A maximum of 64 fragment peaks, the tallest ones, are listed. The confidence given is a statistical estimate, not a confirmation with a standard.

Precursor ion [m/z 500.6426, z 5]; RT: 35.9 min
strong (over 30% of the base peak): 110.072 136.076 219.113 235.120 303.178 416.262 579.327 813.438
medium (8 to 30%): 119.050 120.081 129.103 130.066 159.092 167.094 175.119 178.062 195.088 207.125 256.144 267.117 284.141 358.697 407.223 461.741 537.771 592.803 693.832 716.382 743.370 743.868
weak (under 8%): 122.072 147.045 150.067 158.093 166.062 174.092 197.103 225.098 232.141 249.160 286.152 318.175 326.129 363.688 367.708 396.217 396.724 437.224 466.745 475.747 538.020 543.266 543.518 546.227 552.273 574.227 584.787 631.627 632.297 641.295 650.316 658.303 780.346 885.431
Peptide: YMGHGGKPWVSDFSHPHYLAGR
Confidence: 99%
Molecular formula: C115H159N33O29S; Cleavages seen: 12 of 21; Protein match: Cytosolic non-specific dipeptidase (CNDP2, Q96KP4); Location: 377-398; Residues whose order the peaks leave open: Y1-W9, F13-S14
Peak labels: y1 175.119; y2 232.141; y3 303.178; y4 416.262; y5 579.327; y6 716.382; y6 2+ 358.697; y7 813.438; y7 2+ 407.223; y8 2+ 475.747; y10 2+ 592.803; y11 2+ 650.316; y12 2+ 693.832; y13 2+ 743.370; b12 2+ 658.303; y1-NH3 158.093; y3-NH3 286.152; a2 267.117; int GH-CO 167.094; int GH 195.088; int SH-CO 197.103; int HP-CO 207.125; int SH 225.098; int HP 235.120; int PW-CO 256.144; int PW 284.141; int MGH 326.129; Imm-H 110.072; Imm-F 120.081; Imm-Y 136.076; Imm-W 159.092; y13 2+ iso1 743.868

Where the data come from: The analysed material came from Homo sapiens. Precursors were fragmented using HCD.